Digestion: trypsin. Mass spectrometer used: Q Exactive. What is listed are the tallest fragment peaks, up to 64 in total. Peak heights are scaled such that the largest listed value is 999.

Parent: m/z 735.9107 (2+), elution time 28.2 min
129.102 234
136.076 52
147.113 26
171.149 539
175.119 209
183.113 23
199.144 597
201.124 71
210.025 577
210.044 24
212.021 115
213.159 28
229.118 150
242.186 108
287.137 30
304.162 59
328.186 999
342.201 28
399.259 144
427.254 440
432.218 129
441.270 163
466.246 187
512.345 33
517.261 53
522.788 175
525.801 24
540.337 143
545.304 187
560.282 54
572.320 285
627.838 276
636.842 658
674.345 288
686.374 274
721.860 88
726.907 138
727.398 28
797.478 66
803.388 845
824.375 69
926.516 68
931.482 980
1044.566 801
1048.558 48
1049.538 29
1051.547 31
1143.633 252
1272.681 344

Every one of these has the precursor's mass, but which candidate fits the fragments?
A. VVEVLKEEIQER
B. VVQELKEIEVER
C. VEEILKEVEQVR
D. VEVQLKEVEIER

Answer: A

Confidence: 99%
Marked peaks: a2+ = 171.149, y1+ = 175.119, b2+ = 199.144, int. VE-CO = 201.124, int. VL = 213.159, int. VE = 229.118, int. LK = 242.186, y2-NH3+ = 287.137, y2+ = 304.162, b3+ = 328.186, int. EVL = 342.201, a4+ = 399.259, b4+ = 427.254, y3+ = 432.218, int. VEVL = 441.270, y7++ = 466.246, a5+ = 512.345, y8++ = 522.788, b5+ = 540.337, y4+ = 545.304, y9++ = 572.320, y10-H2O++ = 627.838, y10++ = 636.842, y5+ = 674.345, y11++ = 686.374, prec-H2O++ = 726.907, prec-NH3++ = 727.398, b7+ = 797.478, y6+ = 803.388, b8+ = 926.516, y7+ = 931.482, y8+ = 1044.566, y9+ = 1143.633, y10+ = 1272.681